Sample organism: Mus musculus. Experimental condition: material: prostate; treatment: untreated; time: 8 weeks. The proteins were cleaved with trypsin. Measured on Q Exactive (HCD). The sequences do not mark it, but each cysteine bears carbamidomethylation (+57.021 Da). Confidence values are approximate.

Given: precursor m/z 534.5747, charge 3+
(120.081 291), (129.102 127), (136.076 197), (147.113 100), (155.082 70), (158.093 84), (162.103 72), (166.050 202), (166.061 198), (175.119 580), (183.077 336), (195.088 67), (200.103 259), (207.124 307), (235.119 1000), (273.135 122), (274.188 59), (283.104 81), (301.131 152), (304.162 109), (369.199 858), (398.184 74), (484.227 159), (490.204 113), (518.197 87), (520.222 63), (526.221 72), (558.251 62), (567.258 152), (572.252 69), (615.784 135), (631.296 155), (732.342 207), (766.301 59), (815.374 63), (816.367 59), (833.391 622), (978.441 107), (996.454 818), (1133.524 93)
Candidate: AQGDPHYTTFDGHR - 99%
Monoisotopic mass: 1600.7019 Da
Error: +0.3 ppm
Bonds covered: 10 of 13
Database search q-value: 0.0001
Source protein: Mucin-2 (Fcgbpl1, E9PVG8)
Residues: 58-71
Protein's organism: Mus musculus
Observed mass: 1600.702 Da
What each peak is: F immonium 120.08; Y immonium 136.08; y1-NH3 158.09; y1 175.12; b2-NH3 183.08; int(GH) 195.09; b2 200.10; int(PH-CO) 207.12; int(PH) 235.12; int(HY-CO) 273.14; int(HY) 301.13; y3 369.20; int(PHY) 398.18; y4 484.23; y9-H2O²⁺ 558.25; y9²⁺ 567.26; y10²⁺ 615.78; y5 631.30; y6 732.34; y7-H2O 815.37; y7-NH3 816.37; y7 833.39; y8-H2O 978.44; y8 996.45